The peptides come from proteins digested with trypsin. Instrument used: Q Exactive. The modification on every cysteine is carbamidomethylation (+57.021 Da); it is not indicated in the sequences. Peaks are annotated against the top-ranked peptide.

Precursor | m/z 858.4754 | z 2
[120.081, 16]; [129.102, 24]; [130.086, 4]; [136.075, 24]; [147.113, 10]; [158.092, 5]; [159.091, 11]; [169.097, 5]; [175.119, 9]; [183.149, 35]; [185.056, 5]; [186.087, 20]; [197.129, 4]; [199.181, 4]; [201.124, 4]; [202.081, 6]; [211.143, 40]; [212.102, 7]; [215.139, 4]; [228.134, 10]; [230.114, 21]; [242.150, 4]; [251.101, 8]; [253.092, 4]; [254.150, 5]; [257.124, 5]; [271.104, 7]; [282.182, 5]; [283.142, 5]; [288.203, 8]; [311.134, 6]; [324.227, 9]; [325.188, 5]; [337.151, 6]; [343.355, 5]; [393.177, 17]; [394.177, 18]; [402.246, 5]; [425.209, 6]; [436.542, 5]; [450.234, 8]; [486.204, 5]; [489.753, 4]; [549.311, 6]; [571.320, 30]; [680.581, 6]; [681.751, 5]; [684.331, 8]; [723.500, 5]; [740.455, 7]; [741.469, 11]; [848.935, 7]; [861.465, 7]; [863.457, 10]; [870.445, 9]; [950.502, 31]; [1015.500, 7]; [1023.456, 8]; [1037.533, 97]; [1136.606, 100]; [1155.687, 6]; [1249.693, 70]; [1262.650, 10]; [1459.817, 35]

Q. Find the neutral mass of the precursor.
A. That works out to 1714.936 Da: (m/z − 1.00728) × 2.

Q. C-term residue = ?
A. Arginine [R].

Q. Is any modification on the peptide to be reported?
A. None.

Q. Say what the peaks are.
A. 175.119 is y1+, 402.246 is y3+, 549.311 is y4+, 950.502 is y8+, 1037.533 is y9+, 1136.606 is y10+, 1249.693 is y11+, 1459.817 is y13+, 186.087 is b2+, 257.124 is b3+, 337.151 is b4-NH3+, 450.234 is b5-NH3+, 158.092 is a2+, 169.097 is int. AP, 183.149 is int. PI-CO, 202.081 is int. SN, 211.143 is int. PI, 228.134 is int. NI, 282.182 is int. API, 324.227 is int. PII, 120.081 is imm. F

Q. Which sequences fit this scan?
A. ANAPIIVSSSNIFVQR
Chance of being right: 99%

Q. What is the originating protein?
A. SRCR domain-containing protein (MEDL_37371, A0A8S3T0M2), residues 726 to 741.